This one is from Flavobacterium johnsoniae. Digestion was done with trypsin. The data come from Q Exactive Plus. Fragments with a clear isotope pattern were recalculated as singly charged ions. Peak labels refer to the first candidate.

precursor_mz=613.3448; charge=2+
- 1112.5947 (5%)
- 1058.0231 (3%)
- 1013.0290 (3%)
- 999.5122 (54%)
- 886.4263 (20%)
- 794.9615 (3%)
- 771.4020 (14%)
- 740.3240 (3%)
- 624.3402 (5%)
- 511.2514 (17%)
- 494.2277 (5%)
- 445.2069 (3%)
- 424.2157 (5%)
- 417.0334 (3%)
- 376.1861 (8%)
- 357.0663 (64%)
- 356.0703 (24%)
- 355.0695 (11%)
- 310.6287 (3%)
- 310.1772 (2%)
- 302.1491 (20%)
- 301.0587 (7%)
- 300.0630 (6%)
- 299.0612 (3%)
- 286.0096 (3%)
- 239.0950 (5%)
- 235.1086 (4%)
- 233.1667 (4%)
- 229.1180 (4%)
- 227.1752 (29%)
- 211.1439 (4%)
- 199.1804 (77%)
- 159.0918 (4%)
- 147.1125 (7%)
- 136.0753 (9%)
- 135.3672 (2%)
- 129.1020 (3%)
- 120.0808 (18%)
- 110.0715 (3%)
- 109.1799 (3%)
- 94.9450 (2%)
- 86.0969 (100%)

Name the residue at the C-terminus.
Residue: lysine (K).

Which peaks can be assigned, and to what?
immonium L/I 86.0969
immonium F 120.0808
y_1-H2O+ 129.1020
immonium Y 136.0753
y_1+ 147.1125
a_2+ 199.1804
b_2+ 227.1752
int LD 229.1180
y_2+ 310.1772
int LDF 376.1861
y_3+ 424.2157
y_4-NH3+ 494.2277
y_4+ 511.2514
y_5+ 624.3402
y_6+ 771.4020
y_7+ 886.4263
y_8+ 999.5122
y_9+ 1112.5947

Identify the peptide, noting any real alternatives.
1. IILDFISNYK | 99%

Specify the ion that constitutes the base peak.
m/z 86.0969 is labelled immonium L/I, which refers to the immonium ion of leucine or isoleucine.